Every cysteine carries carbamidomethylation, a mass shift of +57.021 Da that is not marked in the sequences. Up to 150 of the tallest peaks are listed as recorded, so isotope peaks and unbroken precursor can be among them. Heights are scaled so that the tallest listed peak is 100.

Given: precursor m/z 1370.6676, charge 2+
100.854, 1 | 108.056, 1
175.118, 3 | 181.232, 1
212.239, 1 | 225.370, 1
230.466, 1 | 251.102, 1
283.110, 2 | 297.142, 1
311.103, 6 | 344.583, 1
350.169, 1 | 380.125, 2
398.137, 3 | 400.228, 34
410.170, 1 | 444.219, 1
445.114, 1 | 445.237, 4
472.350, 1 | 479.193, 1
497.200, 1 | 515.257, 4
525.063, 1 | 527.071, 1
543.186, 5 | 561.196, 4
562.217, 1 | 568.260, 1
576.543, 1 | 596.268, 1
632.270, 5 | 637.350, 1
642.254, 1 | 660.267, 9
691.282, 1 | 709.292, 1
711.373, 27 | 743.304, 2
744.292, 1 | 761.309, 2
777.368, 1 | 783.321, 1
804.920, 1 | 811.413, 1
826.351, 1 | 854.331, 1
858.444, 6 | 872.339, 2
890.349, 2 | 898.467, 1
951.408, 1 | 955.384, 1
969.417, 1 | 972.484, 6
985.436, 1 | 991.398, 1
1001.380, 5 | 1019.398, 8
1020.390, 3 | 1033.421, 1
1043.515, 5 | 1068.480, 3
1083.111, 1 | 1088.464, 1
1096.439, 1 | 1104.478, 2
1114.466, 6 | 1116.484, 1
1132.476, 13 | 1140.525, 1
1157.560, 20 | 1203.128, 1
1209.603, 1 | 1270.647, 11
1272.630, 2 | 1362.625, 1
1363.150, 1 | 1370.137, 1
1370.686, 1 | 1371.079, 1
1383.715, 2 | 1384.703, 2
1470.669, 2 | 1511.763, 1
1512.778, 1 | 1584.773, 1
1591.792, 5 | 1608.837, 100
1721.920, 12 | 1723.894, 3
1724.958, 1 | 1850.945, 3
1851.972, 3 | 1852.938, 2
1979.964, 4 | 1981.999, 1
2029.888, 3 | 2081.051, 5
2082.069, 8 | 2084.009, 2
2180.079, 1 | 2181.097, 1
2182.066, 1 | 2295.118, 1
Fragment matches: 175.118 y1; 251.102 int(YS); 283.110 a2; 311.103 b2; 350.169 int(SYV); 380.125 b3-H2O; 398.137 b3; 400.228 y3; 497.200 b4-CH4SO; 515.257 y4; 543.186 b4-H2O; 561.196 b4; 596.268 b5-CH4SO; 632.270 a5; 642.254 b5-H2O; 660.267 b5; 711.373 y6; 743.304 b6-H2O; 761.309 b6; 804.920 y14++; 826.351 b7-CH4SO; 858.444 y7; 872.339 b7-H2O; 890.349 b7; 972.484 y8; 991.398 a8; 1001.380 b8-H2O; 1019.398 b8; 1043.515 y9; 1068.480 b9-CH4SO; 1104.478 a9; 1114.466 b9-H2O; 1132.476 b9; 1140.525 y10-NH3; 1157.560 y10; 1270.647 y11; 1383.715 y12; 1470.669 b12; 1511.763 y13; 1512.778 y13 iso1; 1591.792 y14-NH3; 1608.837 y14; 1721.920 y15; 1850.945 y16; 2081.051 y18; 2082.069 y18 iso1
Best match: M(ox)YSYVTEELPQLINANFPVDPQR - 0.99
Monoisotopic mass: 2739.3214 Da | Precursor mass error: -0.3 ppm | Intensity explained: 85% | Bonds covered: 19 of 22 | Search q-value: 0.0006 | Neutral mass: 2739.321 Da | Residues whose order the peaks leave open: M1-Y2, P18-V19, P21-Q22

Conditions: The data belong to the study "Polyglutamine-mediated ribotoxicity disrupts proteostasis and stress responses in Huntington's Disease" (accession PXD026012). Species listed for the study: Homo sapiens and Mus musculus. Sample details: method: HCD, Orbitrap MS/MS peak list (MaxQuant). Digest: trypsin. These are deconvoluted peaks, so an ion of higher charge, the precursor included, can appear at its 1+ m/z.